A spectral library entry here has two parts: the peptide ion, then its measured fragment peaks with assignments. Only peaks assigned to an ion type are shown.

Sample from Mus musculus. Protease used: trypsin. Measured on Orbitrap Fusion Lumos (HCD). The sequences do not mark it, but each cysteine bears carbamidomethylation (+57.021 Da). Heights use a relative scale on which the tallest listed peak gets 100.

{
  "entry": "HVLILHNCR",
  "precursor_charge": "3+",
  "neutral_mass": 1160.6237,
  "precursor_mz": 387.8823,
  "peaks": [[110.071, 100, "H immonium"], [112.087, 2, "R-NH3 immonium"], [158.092, 2, "y1-NH3"], [175.118, 13, "y1"], [185.164, 10, "int(VL-CO)"], [199.180, 13, "int(LI-CO)"], [209.139, 37, "a2"], [213.159, 13, "int(VL)"], [223.154, 2, "int(LH-CO)"], [227.175, 6, "int(LI)"], [237.134, 31, "b2"], [251.149, 5, "int(LH)"], [252.109, 5, "int(HN)"], [275.081, 3, "int(NC)"], [285.116, 2, "y4-NH3²⁺"], [293.630, 33, "y4²⁺"], [318.122, 3, "y2-NH3"], [326.243, 4, "int(VLI)"], [332.207, 23, "b3-H2O"], [335.149, 11, "y2"], [350.167, 21, "y5²⁺"], [350.220, 34, "b3"], [364.235, 3, "int(ILH)"], [406.714, 5, "y6²⁺"], [432.164, 11, "y3-NH3"], [435.306, 8, "a4"], [449.193, 59, "y3"], [463.302, 26, "b4"], [477.317, 1, "int(LILH)"], [512.788, 2, "y8²⁺"], [548.393, 3, "a5"], [569.223, 6, "y4-NH3"], [576.388, 8, "b5"], [586.251, 49, "y4"], [682.307, 3, "y5-NH3"], [699.335, 32, "y5"], [812.417, 11, "y6"], [925.500, 1, "y7"]]
}
P(correct): 99%